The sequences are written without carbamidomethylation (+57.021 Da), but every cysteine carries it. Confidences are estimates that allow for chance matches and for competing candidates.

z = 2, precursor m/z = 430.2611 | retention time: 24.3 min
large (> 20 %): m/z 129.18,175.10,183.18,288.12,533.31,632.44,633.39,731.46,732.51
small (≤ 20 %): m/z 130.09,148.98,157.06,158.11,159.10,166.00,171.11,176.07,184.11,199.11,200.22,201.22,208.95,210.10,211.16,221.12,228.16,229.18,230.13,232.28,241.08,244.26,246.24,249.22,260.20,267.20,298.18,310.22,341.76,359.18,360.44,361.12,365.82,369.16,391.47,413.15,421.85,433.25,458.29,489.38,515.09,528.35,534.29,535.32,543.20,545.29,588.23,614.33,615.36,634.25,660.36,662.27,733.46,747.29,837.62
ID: KVVTWAR
Confidence: 0.99
PTMs: none
Molecular formula: C40H66N12O9
Monoisotopic mass: 858.5076 Da
Order taken from the database: T4-W5
Assigned peaks:
159.10: W immonium
175.10: y1
200.22: a2
211.16: b2-17
228.16: b2
229.18: y2-17
246.24: y2
267.20: y4^2
310.22: b3-17
533.31: y4
534.29: y4 iso1
615.36: y5-17
632.44: y5
633.39: y5 iso1
731.46: y6
732.51: y6 iso1

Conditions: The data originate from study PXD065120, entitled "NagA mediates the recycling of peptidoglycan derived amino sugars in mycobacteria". The sample was sourced from Mycolicibacterium smegmatis. Protein digestion was performed with trypsin. Analysis was carried out on Orbitrap Fusion. The fragment scans are low resolution (about ±0.5 m/z).